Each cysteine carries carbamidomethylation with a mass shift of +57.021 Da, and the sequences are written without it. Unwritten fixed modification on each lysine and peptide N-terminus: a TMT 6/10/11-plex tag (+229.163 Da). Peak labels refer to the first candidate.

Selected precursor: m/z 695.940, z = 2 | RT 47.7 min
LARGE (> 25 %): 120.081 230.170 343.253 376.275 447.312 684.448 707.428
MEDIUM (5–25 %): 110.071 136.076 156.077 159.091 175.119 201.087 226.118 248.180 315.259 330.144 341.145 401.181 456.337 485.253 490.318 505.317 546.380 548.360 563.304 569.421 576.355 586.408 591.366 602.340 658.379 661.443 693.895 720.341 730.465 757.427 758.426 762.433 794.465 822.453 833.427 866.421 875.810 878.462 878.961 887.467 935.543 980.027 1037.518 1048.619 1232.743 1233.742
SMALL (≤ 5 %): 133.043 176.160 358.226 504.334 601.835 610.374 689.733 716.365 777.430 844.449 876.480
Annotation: 376.275 [y1 +K], 447.312 [y2 +A], 610.374 [y3 +Y], 707.428 [y4 +P], 822.453 [y5 +D], 935.543 [y6 +L], 1048.619 [y7 +L], 343.253 [b1 +L], 456.337 [b2 +L], 569.421 [b3 +L], 684.448 [b4 +D], 315.259 [a1], 136.076 [imm(Y)], 230.170 [whole tag]
Leading candidate: LLLDPYAK (almost certain)
Mods: only the fixed ones; Share of listed intensity explained: 52%; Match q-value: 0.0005; Protein's organism: Oceanidesulfovibrio marinus; Measured neutral mass: 1389.865 Da
Likely co-fragmented peptide: ETMELFGLACDSQK, 3+, precursor 696.36. Ions: 504.334 [y2], 591.366 [y3], 720.341 [b4], 833.427 [b5], 866.421 [y5], 1037.518 [b7]

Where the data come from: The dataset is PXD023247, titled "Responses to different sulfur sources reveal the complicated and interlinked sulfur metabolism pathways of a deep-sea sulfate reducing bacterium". The sample comes from Oceanidesulfovibrio marinus. Experimental condition: run type: fraction series; strain: CS1; material: cells. Protein cleavage by trypsin. Fragmentation was carried out by HCD, with Q Exactive Plus as the instrument.